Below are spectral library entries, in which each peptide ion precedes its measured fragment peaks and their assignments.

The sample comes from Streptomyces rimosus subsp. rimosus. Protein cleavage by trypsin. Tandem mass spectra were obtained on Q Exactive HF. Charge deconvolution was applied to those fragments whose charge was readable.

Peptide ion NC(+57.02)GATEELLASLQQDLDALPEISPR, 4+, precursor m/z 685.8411
199.108 : 3 internal-PE-CO
201.124 : 2 internal-SL
227.103 : 4 internal-PE
229.119 : 2 internal-DL
240.098 : 1
242.150 : 2 internal-LQ
244.094 : 2 internal-QD
254.151 : 2
255.146 : 2 y2-NH3+
257.125 : 2 internal-QQ
272.170 : 3 y2+
275.081 : 3 b2+
300.156 : 2 internal-LDA
329.184 : 2 internal-SLQ
344.146 : 2 internal-DLD
355.126 : 3
359.205 : 5 y3+
372.151 : 2 internal-QQD
403.140 : 2 b4+
427.219 : 2 internal-PEIS
468.209 : 2
472.208 : 3 internal-QDLD
472.289 : 13 y4+
485.236 : 1 internal-LQQD
572.269 : 2
583.241 : 2
600.263 : 1
601.336 : 9 y5+
625.286 : 1
633.229 : 1 b6+
643.307 : 2
668.364 : 1
679.368 : 1
681.362 : 2 y6-NH3+
698.385 : 100 y6+
732.395 : 1
745.249 : 2 b7-NH3+
748.405 : 2
756.394 : 2
762.273 : 10 b7+
798.389 : 1
800.382 : 2
802.433 : 4
811.470 : 5 y7+
840.314 : 2
853.402 : 3
857.345 : 2 b8-H2O+
858.334 : 6 b8-NH3+
871.416 : 3
875.358 : 15 b8+
882.507 : 6 y8+
901.509 : 2
971.421 : 3 b9-NH3+
988.444 : 7 b9+
997.534 : 8 y9+
1041.473 : 2 b10-H2O+
1059.478 : 4 b10+
1110.627 : 1 y10+
1128.500 : 2 b11-H2O+
1146.511 : 2 b11+
1225.643 : 4 y11+
1241.588 : 2 b12-H2O+
1353.706 : 2 y12+
1553.816 : 2
Posterior probability: 0.99

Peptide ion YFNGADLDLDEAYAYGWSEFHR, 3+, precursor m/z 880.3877
201.124 : 7 internal-DL-CO
207.113 : 5 internal-AY-CO
228.135 : 5
229.118 : 8 internal-DL
235.108 : 5 internal-AY
242.114 : 5
243.110 : 5 internal-NGA
245.076 : 6 internal-DE
283.145 : 63 a2+
311.140 : 14 b2+
312.179 : 8 y2+
316.115 : 5 internal-DEA
327.204 : 7
344.148 : 15 internal-DLD
355.198 : 8
358.132 : 6
370.172 : 4
375.236 : 11
384.225 : 8
412.220 : 7
454.198 : 4
454.268 : 5
455.264 : 9
459.247 : 12 y3+
465.247 : 7
483.250 : 13
511.290 : 10
547.287 : 7
553.243 : 4 b5+
568.349 : 9
582.326 : 13
586.246 : 4
588.291 : 8 y4+
596.340 : 11
624.375 : 6
648.332 : 16
667.414 : 5
675.322 : 31 y5+
695.411 : 14
747.403 : 8
804.423 : 56
861.402 : 23 y6+
901.400 : 5 y7-NH3+
918.423 : 75 y7+
951.491 : 88
1064.578 : 100
1081.487 : 73 y8+
1121.572 : 6
1124.488 : 4 b10+
1134.510 : 6 y9-H2O+
1152.525 : 63 y9+
1163.645 : 73
1165.666 : 7
1276.729 : 16
1315.588 : 46 y10+
1333.750 : 23
1386.624 : 28 y11+
1420.781 : 12
1515.667 : 16 y12+
1574.851 : 14
1630.694 : 25 y13+
1743.783 : 11 y14+
1858.806 : 10 y15+
2638.348 : 15
Posterior probability: 0.99

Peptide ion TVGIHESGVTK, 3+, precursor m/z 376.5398
84.045 : 18 imm(E-H2O)
84.082 : 22 imm(K-NH3)
86.097 : 23 imm(L/I)
87.056 : 3
101.072 : 16
102.055 : 2 imm(E)
110.072 : 46 imm(H)
120.081 : 5
127.087 : 2
128.108 : 9
129.103 : 32 y1-H2O+
130.087 : 16 y1-NH3+
136.076 : 2
143.118 : 21 internal-GI-CO
147.113 : 24 y1+
155.118 : 5
158.093 : 3
171.114 : 2 internal-GI
173.129 : 100 a2+
175.120 : 15
181.097 : 2
183.113 : 2 b2-H2O+
187.145 : 5
191.080 : 2
201.124 : 11 b2+
209.092 : 2
223.156 : 3 internal-IH-CO
230.150 : 6 a3+
234.125 : 6
239.115 : 2 internal-HE-CO
245.093 : 4
248.161 : 16 y2+
251.150 : 3 internal-IH
262.121 : 2
262.151 : 14
267.109 : 9 internal-HE
290.163 : 7
308.173 : 9 internal-GIH
317.195 : 2
318.110 : 5
342.108 : 2
343.093 : 2
411.162 : 2 internal-HESG
421.184 : 2
437.213 : 4 internal-GIHE
475.265 : 2
482.236 : 4
491.283 : 9 y5+
510.234 : 8
537.279 : 3
572.315 : 2
581.269 : 4
593.269 : 2
602.316 : 4 y6-H2O+
611.281 : 2
620.327 : 17 y6+
652.341 : 6
680.336 : 7
739.374 : 6 y7-H2O+
757.386 : 67 y7+
870.470 : 3 y8+
892.453 : 4
927.492 : 14 y9+
1026.567 : 5 y10+
Posterior probability: 0.99